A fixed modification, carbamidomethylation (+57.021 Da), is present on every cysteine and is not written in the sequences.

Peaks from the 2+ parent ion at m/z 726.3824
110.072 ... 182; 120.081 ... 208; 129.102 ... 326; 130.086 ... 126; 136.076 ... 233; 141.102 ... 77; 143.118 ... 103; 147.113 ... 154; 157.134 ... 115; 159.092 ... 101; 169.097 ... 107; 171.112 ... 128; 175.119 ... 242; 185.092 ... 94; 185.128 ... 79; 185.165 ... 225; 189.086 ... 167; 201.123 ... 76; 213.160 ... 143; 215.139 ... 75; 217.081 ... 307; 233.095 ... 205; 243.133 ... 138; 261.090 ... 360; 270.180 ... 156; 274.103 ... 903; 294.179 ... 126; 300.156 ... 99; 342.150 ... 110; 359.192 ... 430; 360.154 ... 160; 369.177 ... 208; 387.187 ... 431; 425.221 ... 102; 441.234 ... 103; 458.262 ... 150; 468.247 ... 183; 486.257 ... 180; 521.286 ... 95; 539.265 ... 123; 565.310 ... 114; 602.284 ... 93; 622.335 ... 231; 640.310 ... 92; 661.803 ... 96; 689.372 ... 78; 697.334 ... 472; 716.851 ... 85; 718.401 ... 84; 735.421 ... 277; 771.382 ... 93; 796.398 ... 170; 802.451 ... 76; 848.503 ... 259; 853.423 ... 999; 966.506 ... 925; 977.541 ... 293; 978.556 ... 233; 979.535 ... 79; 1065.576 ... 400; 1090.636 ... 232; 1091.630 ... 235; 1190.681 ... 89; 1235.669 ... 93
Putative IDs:
* SEGLVLGVGTNMFK	0.99
Molecular formula: C64H106N16O20S
Error: +0.9 ppm
Matched intensity: 61%
Backbone bonds with an ion: 12 of 13
Source protein: Stage V sporulation protein AC (BATR1942_09990, A0ABM5LYG8)
Position in protein: 109-122
Protein's organism: Bacillus atrophaeus
Observed mass: 1450.750 Da
Peaks accounted for:
110.072 ... 182 unassigned; 120.081 ... 208 immonium F; 129.102 ... 326 y1-H2O; 130.086 ... 126 y1-NH3; 136.076 ... 233 unassigned; 141.102 ... 77 unassigned; 143.118 ... 103 int GL-CO; 147.113 ... 154 y1; 157.134 ... 115 unassigned; 159.092 ... 101 unassigned; 169.097 ... 107 unassigned; 171.112 ... 128 int GL; 175.119 ... 242 unassigned; 185.092 ... 94 unassigned; 185.128 ... 79 unassigned; 185.165 ... 225 int LV-CO; 189.086 ... 167 a2; 201.123 ... 76 unassigned; 213.160 ... 143 int LV; 215.139 ... 75 unassigned; 217.081 ... 307 b2; 233.095 ... 205 unassigned; 243.133 ... 138 unassigned; 261.090 ... 360 unassigned; 270.180 ... 156 int GLV; 274.103 ... 903 b3; 294.179 ... 126 y2; 300.156 ... 99 int EGL; 342.150 ... 110 unassigned; 359.192 ... 430 a4; 360.154 ... 160 unassigned; 369.177 ... 208 b4-H2O; 387.187 ... 431 b4; 425.221 ... 102 y3; 441.234 ... 103 unassigned; 458.262 ... 150 a5; 468.247 ... 183 b5-H2O; 486.257 ... 180 b5; 521.286 ... 95 unassigned; 539.265 ... 123 y4; 565.310 ... 114 unassigned; 602.284 ... 93 unassigned; 622.335 ... 231 unassigned; 640.310 ... 92 y5; 661.803 ... 96 unassigned; 689.372 ... 78 unassigned; 697.334 ... 472 y6; 716.851 ... 85 unassigned; 718.401 ... 84 unassigned; 735.421 ... 277 unassigned; 771.382 ... 93 unassigned; 796.398 ... 170 y7; 802.451 ... 76 unassigned; 848.503 ... 259 unassigned; 853.423 ... 999 y8; 966.506 ... 925 y9; 977.541 ... 293 unassigned; 978.556 ... 233 unassigned; 979.535 ... 79 unassigned; 1065.576 ... 400 y10; 1090.636 ... 232 unassigned; 1091.630 ... 235 unassigned; 1190.681 ... 89 unassigned; 1235.669 ... 93 y12

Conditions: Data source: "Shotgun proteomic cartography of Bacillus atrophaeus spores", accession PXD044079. Material from Bacillus atrophaeus ATCC 9372 was analysed. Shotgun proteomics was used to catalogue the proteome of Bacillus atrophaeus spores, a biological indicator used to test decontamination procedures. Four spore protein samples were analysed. Recorded for this sample: strain: ATCC 9372; material: spores; extract: SDS-PAGE single band, trypsin digest. The enzyme used for digestion was trypsin. For these measurements the instrument was Q Exactive HF.